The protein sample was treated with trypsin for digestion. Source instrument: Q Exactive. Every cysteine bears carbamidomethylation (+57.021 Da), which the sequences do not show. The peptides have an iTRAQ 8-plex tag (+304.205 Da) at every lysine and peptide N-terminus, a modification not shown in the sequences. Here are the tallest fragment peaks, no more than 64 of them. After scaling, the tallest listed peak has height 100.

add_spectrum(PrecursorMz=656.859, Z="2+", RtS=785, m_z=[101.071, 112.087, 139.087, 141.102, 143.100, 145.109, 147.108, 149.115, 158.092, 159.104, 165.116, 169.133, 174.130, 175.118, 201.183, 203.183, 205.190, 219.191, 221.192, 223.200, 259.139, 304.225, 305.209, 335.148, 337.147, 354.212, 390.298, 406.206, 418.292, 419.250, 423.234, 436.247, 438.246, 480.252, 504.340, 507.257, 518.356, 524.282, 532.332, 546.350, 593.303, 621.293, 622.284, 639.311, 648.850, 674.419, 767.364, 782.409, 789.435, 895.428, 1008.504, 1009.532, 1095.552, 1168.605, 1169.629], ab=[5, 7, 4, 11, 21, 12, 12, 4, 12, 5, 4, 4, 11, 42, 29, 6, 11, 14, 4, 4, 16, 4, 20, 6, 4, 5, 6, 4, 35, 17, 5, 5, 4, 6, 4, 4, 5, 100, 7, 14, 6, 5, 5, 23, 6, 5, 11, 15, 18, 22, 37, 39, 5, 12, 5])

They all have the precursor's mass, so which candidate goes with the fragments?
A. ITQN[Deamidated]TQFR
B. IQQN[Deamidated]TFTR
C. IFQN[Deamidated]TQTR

Select B (IQQN[Deamidated]TFTR). Matched b and y ions by option: 3 for A, 10 for B and 3 for C.

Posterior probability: 99%
Marked peaks:
175.12,y1
423.23,y3
524.28,y4
639.31,y5
767.36,y6
895.43,y7
418.29,b1
546.35,b2
674.42,b3
789.44,b4
158.09,y1-NH3
259.14,y2-NH3
406.21,y3-NH3
507.26,y4-NH3
621.29,y5-H2O
622.28,y5-NH3
390.30,a1
518.36,a2
101.07,Q immonium
112.09,R-NH3 immonium
305.21,whole tag